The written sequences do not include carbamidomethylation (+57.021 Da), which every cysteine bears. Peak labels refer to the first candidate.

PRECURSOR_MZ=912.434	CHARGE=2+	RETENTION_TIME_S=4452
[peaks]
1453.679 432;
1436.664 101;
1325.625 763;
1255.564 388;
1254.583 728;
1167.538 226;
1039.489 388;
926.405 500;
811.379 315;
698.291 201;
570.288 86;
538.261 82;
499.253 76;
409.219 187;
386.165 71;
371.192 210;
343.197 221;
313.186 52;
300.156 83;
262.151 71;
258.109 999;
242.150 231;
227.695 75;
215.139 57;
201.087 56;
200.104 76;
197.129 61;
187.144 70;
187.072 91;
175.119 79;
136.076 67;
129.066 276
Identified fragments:
b2	129.066
y1	175.119
GE internal	187.072
QA internal	200.104
IQ internal	242.150
b3	258.109
y2	262.151
GEI internal	300.156
IQA internal	313.186
a4	343.197
b4	371.192
y3	409.219
b5	499.253
y4	538.261
b6	570.288
y5	698.291
y6	811.379
y7	926.405
y8	1039.489
y9	1167.538
y10	1254.583
y11	1325.625
y12-17	1436.664
y12	1453.679
Possible peptides: {"AGEIQASQIDLCEFSR": "confident"}
Theoretical neutral mass: 1822.8520 Da
Share of listed intensity explained: 88%
Neutral mass: 1822.853 Da

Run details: Origin (species): Paracoccus denitrificans PD1222. Peptides were generated by digestion with trypsin. The peptides were measured on Q Exactive.